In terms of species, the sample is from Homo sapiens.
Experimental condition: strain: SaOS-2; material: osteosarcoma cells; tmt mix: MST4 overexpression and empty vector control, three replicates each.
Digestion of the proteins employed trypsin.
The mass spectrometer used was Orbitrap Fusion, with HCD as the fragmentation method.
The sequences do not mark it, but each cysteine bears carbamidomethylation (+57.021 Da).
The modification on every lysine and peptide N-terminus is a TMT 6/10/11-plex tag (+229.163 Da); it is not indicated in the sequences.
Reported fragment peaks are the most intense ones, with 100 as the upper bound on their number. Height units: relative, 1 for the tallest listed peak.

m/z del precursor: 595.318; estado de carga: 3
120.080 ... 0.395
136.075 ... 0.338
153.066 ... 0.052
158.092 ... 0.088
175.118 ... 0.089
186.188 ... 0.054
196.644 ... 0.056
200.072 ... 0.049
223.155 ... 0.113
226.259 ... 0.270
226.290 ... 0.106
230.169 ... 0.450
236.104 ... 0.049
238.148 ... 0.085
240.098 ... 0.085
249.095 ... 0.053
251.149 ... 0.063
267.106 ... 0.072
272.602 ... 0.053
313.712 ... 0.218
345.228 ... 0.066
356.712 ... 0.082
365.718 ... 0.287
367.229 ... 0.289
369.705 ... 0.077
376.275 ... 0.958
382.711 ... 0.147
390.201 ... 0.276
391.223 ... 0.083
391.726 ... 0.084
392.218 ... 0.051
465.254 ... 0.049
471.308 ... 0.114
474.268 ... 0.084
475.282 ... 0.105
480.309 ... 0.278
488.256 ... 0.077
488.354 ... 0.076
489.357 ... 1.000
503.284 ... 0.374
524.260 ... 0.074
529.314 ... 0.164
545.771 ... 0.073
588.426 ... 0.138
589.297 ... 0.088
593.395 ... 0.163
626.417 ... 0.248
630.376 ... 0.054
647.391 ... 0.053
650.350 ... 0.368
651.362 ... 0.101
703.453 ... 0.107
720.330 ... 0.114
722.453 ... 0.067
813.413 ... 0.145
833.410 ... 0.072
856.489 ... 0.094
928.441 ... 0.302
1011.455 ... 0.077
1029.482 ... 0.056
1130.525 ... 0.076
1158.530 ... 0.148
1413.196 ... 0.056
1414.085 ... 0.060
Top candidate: CIFYDTEHLK
Certainty: confident, 99%
Modifications: only the fixed ones | Elemental formula: C76[13C]8H128N16[15N]2O22S | Explained intensity: 55% | Bonds covered: 9 of 9 | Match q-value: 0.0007 | Source protein: WD repeat-containing protein 44 (WDR44, Q5JSH3) | Protein positions: 716-725 | Precursor neutral mass: 1782.932 Da | Order taken from the database: none
Fragment ions: 376.275 y1, 489.357 y2, 626.417 y3, 313.712 y3^2+, 390.201 b1, 503.284 b2, 650.350 b3, 813.413 b4, 928.441 b5, 1029.482 b6, 1158.530 b7, 223.155 int(HL-CO), 249.095 int(EH-H2O), 251.149 int(HL), 267.106 int(EH), 120.080 Imm-F, 136.075 Imm-Y, 230.169 intact tag